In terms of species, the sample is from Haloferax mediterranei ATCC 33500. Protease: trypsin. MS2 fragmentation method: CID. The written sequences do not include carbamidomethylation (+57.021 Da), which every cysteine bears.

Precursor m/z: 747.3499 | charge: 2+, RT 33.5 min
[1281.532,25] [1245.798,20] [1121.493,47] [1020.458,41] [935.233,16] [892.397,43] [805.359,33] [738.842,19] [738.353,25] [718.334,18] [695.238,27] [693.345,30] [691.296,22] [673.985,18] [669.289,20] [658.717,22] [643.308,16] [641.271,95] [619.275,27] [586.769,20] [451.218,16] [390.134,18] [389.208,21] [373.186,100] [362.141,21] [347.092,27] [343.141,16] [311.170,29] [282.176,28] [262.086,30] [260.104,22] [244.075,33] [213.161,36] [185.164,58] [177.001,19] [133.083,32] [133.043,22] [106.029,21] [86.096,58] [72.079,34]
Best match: IVCTGASSVDDVDR
Conf.: 99%
Alternative assignments: none
Modifications: only the fixed ones
Formula: C59H100N18O25S
Calculated monoisotopic mass: 1492.6828 Da
Mass error: +1.7 ppm
Explained intensity: 64%
Bonds covered: 8 of 13
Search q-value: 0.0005
Protein match: TATA-box-binding protein (tbp3, I3R6J6)
Location: 66-79
Order taken from the database: I1-V2, G5-A6, V12-R14
Peak assignments:
- 389.21: y3 +VDR
- 619.28: y5 +DD
- 718.33: y6 +V
- 805.36: y7 +S
- 892.40: y8 +S
- 1020.46: y10 +GA
- 1121.49: y11 +T
- 1281.53: y12 +C
- 641.27: y12^2+
- 213.16: b2 +IV
- 373.19: b3 +C
- 185.16: a2
- 738.35: precursor-H2O^2+
- 738.84: precursor-NH3^2+
- 244.08: int CT-H2O
- 260.10: int VC
- 262.09: int CT
- 72.08: imm(V)
- 86.10: imm(L/I)
- 133.04: imm(C(cam))